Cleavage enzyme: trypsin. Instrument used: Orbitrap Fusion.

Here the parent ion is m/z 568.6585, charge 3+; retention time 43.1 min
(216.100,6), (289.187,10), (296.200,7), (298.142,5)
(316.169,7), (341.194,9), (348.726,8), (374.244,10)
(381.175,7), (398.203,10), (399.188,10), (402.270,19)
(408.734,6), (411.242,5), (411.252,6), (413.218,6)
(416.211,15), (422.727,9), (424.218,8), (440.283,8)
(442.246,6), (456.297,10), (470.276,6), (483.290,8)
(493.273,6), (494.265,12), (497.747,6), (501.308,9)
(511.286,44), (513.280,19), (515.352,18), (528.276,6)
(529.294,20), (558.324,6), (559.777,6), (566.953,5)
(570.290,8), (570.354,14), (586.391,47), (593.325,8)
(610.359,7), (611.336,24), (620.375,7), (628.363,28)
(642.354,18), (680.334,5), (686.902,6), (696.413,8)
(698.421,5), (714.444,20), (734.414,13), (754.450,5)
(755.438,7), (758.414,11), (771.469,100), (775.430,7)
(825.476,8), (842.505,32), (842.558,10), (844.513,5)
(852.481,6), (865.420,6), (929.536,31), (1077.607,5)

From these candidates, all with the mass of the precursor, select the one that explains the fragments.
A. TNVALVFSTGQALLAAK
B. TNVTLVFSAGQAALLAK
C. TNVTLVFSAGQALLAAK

Answer: C

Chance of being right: 0.99
Ions assigned:
| m/z | ion |
|---|---|
| 216.100 | b2 |
| 289.187 | y3 |
| 298.142 | b3-NH3 |
| 398.203 | b4-H2O |
| 399.188 | b4-NH3 |
| 402.270 | y4 |
| 416.211 | b4 |
| 511.286 | b5-H2O |
| 515.352 | y5 |
| 529.294 | b5 |
| 586.391 | y6 |
| 610.359 | b6-H2O |
| 611.336 | b6-NH3 |
| 628.363 | b6 |
| 686.902 | y14-NH3^2 |
| 714.444 | y7 |
| 754.450 | y8-NH3 |
| 758.414 | b7-NH3 |
| 771.469 | y8 |
| 775.430 | b7 |
| 825.476 | y9-NH3 |
| 842.505 | y9 |
| 852.481 | p^2 |
| 929.536 | y10 |